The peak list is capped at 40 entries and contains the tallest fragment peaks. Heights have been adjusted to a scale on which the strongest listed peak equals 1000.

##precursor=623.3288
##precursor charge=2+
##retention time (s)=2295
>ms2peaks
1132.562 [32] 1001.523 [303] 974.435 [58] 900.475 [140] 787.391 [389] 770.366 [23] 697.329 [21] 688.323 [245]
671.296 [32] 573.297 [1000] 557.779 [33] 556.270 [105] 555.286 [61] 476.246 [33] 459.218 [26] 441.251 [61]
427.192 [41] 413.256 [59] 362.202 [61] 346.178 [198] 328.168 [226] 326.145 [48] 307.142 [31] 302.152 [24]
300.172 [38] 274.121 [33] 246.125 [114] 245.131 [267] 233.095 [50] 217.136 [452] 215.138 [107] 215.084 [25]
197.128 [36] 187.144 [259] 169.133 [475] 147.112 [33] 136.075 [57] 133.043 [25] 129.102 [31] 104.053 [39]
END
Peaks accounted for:
147.112	y1 +K
362.202	y3 +NT
476.246	y4 +N
573.297	y5 +P
688.323	y6 +D
787.391	y7 +V
900.475	y8 +I
1001.523	y9 +T
1132.562	y10 +M
245.131	b2 +LM
346.178	b3 +T
129.102	y1-H2O
459.218	y4-NH3
555.286	y5-H2O
556.270	y5-NH3
671.296	y6-NH3
770.366	y7-NH3
557.779	y10-H2O^2+
328.168	b3-H2O
441.251	b4-H2O
217.136	a2
187.144	TI-CO internal
197.128	TI-H2O internal
215.084	MT-H2O internal
215.138	TI internal
233.095	MT internal
326.145	PNN internal
427.192	PNNT internal
104.053	immonium M
Proposed sequence: LMTIVDPNNTK (0.99)
PTMs: none
Chemical formula: C53H92N14O18S
Calculated monoisotopic mass: 1244.6435 Da
Error: -0.3 ppm
Neutral mass: 1244.643 Da
Order not fixed by the main ion series: N9-T10

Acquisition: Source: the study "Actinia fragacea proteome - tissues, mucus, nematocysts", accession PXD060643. The sample is from Actinia fragacea. Sample conditions: material: nematocysts; extract: SDT buffer protein extract, trypsin digest. The protease used was trypsin. Recorded on Q Exactive HF.